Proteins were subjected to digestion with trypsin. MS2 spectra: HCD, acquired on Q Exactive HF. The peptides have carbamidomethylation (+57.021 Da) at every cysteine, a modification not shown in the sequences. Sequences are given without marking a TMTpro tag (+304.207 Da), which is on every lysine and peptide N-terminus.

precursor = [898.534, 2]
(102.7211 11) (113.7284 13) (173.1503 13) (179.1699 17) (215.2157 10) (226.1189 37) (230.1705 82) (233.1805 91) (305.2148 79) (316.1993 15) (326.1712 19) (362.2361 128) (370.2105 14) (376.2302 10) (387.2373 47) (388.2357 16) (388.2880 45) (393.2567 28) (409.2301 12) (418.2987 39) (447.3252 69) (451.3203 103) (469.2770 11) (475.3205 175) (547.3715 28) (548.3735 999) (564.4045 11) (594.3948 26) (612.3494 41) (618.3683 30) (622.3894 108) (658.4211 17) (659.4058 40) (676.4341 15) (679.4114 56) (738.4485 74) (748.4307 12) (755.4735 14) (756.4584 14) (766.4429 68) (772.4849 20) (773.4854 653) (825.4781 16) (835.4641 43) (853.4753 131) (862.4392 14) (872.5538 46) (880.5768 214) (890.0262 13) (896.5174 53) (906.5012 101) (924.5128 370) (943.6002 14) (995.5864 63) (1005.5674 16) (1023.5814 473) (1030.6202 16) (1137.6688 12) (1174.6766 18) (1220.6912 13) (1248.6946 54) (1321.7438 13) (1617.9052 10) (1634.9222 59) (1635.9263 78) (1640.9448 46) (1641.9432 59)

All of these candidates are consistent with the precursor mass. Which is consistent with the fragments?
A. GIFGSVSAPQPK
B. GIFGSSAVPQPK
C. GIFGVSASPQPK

B, which is GIFGSSAVPQPK. Number of matched b and y ions: 14 for A, 17 for B and 12 for C.

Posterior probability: 99%
Assignments: 451.32 = y1, 548.37 = y2, 676.43 = y3, 773.49 = y4, 872.55 = y5, 1030.62 = y7, 1174.68 = y9, 1321.74 = y10, 362.24 = b1, 475.32 = b2, 622.39 = b3, 679.41 = b4, 766.44 = b5, 853.48 = b6, 924.51 = b7, 1023.58 = b8, 1248.69 = b10, 658.42 = y3-H2O, 659.41 = y3-NH3, 755.47 = y4-H2O, 756.46 = y4-NH3, 748.43 = b5-H2O, 835.46 = b6-H2O, 906.50 = b7-H2O, 1005.57 = b8-H2O, 447.33 = a2, 594.39 = a3, 738.45 = a5, 825.48 = a6, 896.52 = a7, 995.59 = a8, 1220.69 = a10, 890.03 = precursor-NH3(2+), 226.12 = int(PQ), 305.21 = cleaved tag